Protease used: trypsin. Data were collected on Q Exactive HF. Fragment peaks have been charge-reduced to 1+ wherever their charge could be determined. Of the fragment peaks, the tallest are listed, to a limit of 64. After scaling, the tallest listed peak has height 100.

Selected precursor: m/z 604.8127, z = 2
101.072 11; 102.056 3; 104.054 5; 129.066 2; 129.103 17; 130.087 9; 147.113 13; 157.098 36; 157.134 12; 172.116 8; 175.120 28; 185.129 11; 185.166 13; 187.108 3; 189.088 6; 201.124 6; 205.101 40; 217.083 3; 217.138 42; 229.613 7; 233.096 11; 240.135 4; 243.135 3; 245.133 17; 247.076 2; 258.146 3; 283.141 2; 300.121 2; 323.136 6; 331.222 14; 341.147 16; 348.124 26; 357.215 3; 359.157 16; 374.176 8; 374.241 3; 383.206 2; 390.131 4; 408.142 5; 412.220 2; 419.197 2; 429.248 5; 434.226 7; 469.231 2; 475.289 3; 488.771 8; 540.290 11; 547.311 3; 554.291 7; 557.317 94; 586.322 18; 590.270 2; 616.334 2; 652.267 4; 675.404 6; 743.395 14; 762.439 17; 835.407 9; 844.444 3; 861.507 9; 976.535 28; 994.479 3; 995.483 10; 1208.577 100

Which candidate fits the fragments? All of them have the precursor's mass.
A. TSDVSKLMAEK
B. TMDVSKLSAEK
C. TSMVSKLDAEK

TMDVSKLSAEK, choice B. The matched b and y ions number 3 for A, 11 for B and 4 for C.

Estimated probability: 0.99
Interpreted peaks: 102.056 immonium E; 104.054 immonium M; 129.103 y1-H2O; 130.087 y1-NH3; 147.113 y1; 205.101 a2; 233.096 b2; 258.146 y2-H2O; 348.124 b3; 434.226 y4; 488.771 y9(2+); 547.311 y5; 554.291 y10(2+); 675.404 y6; 762.439 y7; 861.507 y8; 976.535 y9